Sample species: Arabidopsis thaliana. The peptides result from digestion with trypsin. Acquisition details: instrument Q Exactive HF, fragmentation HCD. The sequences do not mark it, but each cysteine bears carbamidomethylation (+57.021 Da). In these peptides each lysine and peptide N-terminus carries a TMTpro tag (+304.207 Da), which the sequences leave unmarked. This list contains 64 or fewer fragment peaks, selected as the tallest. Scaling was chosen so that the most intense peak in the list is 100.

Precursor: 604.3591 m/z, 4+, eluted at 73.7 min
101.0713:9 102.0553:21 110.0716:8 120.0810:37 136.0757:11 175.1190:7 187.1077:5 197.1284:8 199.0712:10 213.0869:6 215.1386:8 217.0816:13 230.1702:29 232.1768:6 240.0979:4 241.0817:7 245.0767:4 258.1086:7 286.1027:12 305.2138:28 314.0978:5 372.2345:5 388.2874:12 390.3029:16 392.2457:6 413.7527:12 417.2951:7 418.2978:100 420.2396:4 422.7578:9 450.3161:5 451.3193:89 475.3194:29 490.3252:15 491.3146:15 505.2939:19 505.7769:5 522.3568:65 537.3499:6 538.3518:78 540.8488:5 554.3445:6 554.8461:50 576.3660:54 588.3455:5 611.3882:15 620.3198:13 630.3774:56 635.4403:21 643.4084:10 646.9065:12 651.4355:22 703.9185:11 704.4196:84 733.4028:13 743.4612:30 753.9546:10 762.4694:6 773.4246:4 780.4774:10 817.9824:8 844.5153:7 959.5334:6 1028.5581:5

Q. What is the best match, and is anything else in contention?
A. LEKEIADVQEISK, 90%

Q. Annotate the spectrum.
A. 101.0713 imm. Q, 102.0553 imm. E, 240.0979 internal QE-H2O, 258.1086 internal QE, 305.2138 intact tag, 390.3029 a1, 418.2978 b1, 451.3193 y1, 490.3252 b3 2+, 538.3518 y2, 554.8461 b4 2+, 611.3882 b5 2+, 646.9065 b6 2+, 651.4355 y3, 704.4196 b7 2+, 753.9546 b8 2+, 762.4694 y4-H2O, 780.4774 y4, 817.9824 b9 2+

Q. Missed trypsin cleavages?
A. Missed after K3; count 1.

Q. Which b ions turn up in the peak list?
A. b1, b3, b4, b5, b6, b7, b8 and b9.